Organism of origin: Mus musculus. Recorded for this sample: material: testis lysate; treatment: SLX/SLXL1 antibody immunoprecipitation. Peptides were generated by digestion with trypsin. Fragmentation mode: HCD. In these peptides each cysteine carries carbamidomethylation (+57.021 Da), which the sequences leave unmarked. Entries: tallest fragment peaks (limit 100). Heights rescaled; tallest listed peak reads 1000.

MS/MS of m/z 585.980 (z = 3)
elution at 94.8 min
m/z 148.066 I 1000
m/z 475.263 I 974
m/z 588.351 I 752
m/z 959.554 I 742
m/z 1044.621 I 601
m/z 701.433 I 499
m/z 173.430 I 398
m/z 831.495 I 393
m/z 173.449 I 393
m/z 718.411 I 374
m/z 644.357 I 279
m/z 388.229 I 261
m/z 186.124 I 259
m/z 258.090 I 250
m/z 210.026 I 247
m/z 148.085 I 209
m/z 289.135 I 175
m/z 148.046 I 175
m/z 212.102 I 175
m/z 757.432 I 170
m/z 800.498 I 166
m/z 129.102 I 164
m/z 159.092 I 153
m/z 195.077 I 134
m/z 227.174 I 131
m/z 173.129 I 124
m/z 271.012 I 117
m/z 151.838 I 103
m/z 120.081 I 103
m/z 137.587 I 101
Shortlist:
- NPDPCKPFVLISAAAR (90%)
Intensity explained: 38%
Cleavages seen: 7 of 15
Species: Mus musculus
Precursor neutral mass: 1754.918 Da
Residues whose order the peaks leave open: N1-P2, D3-K6, P7-F8, A13-R16
Ion assignments:
120.081	imm F
195.077	b2-NH3
212.102	b2
388.229	y4
475.263	y5
588.351	y6
701.433	y7
800.498	y8
1044.621	y10